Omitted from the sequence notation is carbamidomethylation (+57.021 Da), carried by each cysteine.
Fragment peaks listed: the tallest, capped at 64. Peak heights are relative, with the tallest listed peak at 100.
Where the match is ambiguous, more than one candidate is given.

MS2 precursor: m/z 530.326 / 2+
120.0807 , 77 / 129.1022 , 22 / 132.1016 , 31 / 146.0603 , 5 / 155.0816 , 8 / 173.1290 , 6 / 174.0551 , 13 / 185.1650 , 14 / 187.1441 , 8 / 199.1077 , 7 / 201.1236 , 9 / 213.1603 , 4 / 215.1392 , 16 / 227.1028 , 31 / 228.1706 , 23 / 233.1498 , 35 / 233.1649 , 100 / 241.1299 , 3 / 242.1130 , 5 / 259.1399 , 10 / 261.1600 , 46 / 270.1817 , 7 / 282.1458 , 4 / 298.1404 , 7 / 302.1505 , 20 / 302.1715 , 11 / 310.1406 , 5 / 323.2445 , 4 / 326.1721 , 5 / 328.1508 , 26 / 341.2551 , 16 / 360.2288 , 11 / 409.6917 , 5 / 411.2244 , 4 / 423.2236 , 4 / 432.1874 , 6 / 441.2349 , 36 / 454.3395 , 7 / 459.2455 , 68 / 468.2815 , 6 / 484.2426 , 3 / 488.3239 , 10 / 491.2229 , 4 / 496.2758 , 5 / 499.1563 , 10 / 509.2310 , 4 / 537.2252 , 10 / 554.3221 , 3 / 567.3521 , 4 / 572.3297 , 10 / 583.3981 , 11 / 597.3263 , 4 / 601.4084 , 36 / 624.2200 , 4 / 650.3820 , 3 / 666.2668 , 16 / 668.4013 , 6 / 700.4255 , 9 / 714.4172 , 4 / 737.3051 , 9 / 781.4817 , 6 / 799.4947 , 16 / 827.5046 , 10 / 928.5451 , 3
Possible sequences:
1. FLVKIPETL	0.99
Formula: C52H86N10O13 | Theoretical neutral mass: 1058.6376 Da | Share of listed intensity explained: 73% | Backbone bonds with an ion: 6 of 8 | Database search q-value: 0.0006 | From protein: Enoyl reductase (ER) domain-containing protein (CELE_ZK829.7, Q23624) | Species: Caenorhabditis elegans
Labelled peaks:
233.1649: a2
120.0807: Imm-F
459.2455: y4
261.1600: b2
601.4084: b5
441.2349: y4-H2O
233.1498: y2
227.1028: internal-PE
132.1016: y1
328.1508: internal-PET
228.1706: internal-VK
215.1392: y2-H2O
799.4947: y7
341.2551: internal-LVK
185.1650: internal-LV-CO
360.2288: b3
583.3981: b5-H2O
488.3239: b4
827.5046: b7
572.3297: y5
700.4255: y6
199.1077: internal-PE-CO
454.3395: internal-LVKI
468.2815: internal-KIPE
781.4817: y7-H2O
310.1406: internal-PET-H2O
213.1603: internal-LV
928.5451: b8
554.3221: y5-H2O

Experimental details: Sampled organism(s): Caenorhabditis elegans. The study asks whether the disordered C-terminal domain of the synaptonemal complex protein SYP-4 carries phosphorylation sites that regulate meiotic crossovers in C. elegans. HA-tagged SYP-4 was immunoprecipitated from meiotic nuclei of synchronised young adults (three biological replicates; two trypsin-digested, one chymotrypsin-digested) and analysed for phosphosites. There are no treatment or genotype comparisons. The sample: strain: syp-4::ha(ie29); gfp::cosa-1(meIs8); genotype: HA-tagged SYP-4, GFP-tagged COSA-1; material: meiotic nuclei from germline; time: young adult (48 hours after L1); medium: peptone-enriched nematode growth medium with E. coli OP50; treatment: bait: anti-HA antibody (SYP-4::HA); extract: anti-HA immunoprecipitation, in-gel digestion. Protease: chymotrypsin.